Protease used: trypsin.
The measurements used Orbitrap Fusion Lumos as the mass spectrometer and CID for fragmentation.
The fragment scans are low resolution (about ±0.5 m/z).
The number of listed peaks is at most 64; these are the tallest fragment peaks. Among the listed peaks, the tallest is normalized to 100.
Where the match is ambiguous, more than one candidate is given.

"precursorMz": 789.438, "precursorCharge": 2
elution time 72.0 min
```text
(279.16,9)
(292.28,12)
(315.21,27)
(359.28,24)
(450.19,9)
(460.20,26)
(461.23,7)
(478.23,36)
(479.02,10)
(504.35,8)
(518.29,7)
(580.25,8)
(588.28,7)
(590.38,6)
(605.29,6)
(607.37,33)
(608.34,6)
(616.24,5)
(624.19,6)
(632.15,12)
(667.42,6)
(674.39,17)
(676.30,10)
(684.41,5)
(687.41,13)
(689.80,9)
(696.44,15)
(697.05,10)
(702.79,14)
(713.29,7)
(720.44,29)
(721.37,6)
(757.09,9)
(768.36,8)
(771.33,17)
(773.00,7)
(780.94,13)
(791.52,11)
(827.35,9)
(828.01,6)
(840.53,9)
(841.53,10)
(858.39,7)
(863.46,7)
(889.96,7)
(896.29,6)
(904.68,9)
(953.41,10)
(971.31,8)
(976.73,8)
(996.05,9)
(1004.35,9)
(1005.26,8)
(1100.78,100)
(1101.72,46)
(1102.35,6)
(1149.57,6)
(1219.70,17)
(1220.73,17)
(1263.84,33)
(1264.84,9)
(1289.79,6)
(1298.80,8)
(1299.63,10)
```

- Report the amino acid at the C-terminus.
  Arginine, written R.

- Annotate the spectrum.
  b3 = 315.21 | y3 = 359.28 | a4 = 450.19 | y4 or b4-H2O = 460.20 | b4 = 478.23 | y5-NH3 = 590.38 | y5 = 607.37 | y5 iso1 = 608.34 | b6 = 674.39 | y12(2+) = 696.44 | y6 = 720.44 | y6 iso1 = 721.37 | y7 = 791.52 | b8-H2O = 840.53 | b8-NH3 = 841.53 | b8 = 858.39 | y8 = 904.68 | y10 = 1100.78 | y10 iso1 = 1101.72 | b11 = 1219.70 | b11 iso1 = 1220.73 | y11 = 1263.84 | y11 iso1 = 1264.84 | b12-NH3 = 1289.79

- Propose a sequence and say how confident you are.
  SVQYPVLALFTSPR 0.99